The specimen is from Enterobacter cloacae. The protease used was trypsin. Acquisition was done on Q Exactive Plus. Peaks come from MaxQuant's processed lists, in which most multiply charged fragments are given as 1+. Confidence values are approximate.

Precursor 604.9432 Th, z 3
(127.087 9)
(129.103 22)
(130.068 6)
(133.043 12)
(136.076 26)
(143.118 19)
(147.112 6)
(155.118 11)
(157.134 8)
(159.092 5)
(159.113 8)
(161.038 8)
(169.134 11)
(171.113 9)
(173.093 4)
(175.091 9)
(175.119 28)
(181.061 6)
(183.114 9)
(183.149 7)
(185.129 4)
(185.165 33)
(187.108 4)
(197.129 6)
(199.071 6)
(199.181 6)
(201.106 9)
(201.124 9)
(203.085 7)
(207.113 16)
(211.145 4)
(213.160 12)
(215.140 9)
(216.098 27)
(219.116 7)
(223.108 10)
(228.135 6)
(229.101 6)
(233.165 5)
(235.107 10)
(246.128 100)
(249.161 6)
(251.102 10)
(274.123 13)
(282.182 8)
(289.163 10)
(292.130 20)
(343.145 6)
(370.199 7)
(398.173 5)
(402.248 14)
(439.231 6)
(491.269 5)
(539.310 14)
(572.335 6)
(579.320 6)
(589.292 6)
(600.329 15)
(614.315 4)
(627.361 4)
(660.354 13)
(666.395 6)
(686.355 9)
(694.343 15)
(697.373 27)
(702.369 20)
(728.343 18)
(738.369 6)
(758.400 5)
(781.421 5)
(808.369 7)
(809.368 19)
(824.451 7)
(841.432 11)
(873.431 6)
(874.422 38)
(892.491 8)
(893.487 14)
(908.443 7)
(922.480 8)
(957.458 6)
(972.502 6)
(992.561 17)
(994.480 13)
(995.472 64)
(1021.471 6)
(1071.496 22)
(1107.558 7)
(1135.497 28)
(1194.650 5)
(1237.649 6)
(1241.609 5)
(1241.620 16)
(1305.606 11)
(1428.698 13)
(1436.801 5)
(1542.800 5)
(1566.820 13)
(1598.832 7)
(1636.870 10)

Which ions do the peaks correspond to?
a1+ at 133.043 | Imm-Y at 136.076 | y1+ at 175.119 | a2+ at 246.128 | b2+ at 274.123 | y2+ at 289.163 | SFG internal at 292.130 | b3-H2O+ at 343.145 | y3+ at 402.248 | y4+ at 539.310 | y5+ at 702.369 | y7+ at 874.422 | y8-CH4SO+ at 957.458 | y9-CH4SO+ at 1071.496 | y9+ at 1135.497 | y11-CH4SO+ at 1241.609 | y11+ at 1305.606

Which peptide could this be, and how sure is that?
C[Carbamidomethyl]ISFGINM[Oxidation]GDYHLNR (almost certain, 99%)